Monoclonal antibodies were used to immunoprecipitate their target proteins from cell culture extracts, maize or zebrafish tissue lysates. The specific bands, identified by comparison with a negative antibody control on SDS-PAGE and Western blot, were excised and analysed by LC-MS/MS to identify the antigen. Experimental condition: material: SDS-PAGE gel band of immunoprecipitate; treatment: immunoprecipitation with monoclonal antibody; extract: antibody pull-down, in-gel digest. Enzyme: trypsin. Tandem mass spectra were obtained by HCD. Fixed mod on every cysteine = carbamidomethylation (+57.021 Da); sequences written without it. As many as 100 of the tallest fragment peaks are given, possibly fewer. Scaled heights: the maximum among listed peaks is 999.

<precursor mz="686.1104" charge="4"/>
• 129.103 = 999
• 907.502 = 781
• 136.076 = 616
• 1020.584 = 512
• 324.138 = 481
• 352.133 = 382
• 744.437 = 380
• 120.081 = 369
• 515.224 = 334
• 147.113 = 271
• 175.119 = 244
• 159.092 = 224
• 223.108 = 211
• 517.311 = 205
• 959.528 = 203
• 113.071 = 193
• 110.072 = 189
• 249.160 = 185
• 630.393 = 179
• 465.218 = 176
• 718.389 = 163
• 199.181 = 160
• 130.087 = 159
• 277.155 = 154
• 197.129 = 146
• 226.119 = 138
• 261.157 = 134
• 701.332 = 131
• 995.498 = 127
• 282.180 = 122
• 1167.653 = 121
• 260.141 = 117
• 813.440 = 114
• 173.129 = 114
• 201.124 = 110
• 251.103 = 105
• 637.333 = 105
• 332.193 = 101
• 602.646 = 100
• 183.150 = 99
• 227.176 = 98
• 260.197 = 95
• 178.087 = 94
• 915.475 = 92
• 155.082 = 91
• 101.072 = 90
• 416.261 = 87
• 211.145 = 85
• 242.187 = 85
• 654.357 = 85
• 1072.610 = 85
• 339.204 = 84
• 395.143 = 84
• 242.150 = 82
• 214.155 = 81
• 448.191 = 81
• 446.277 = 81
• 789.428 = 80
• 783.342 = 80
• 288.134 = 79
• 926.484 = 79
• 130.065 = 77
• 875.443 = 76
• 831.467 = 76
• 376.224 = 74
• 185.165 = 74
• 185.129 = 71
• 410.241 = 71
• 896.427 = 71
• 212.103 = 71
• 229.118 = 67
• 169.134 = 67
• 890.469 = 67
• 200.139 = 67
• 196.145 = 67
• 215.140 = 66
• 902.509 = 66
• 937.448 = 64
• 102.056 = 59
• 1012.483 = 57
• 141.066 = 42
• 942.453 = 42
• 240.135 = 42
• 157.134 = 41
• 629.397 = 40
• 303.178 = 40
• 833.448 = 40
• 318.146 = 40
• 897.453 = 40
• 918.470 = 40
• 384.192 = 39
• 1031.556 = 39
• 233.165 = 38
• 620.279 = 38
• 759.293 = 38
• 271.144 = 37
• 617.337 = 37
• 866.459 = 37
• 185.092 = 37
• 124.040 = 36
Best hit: LKEVQM(+15.99)HSFPLQFTLHCALLANK (confidence 90%)
Bonds covered: 8 of 22 | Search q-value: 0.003 | Source protein: Leucine-rich PPR motif-containing protein, mitochondrial (LRPPRC, P42704) | Observed mass: 2740.412 Da
Annotated peaks:
129.103: y1-H2O
120.081: immonium F
147.113: y1
110.072: immonium H
130.087: y1-NH3
261.157: y2
813.440: y14^2
332.193: y3
101.072: immonium Q
242.187: b2
789.428: y7
926.484: y8
102.056: immonium E
629.397: y6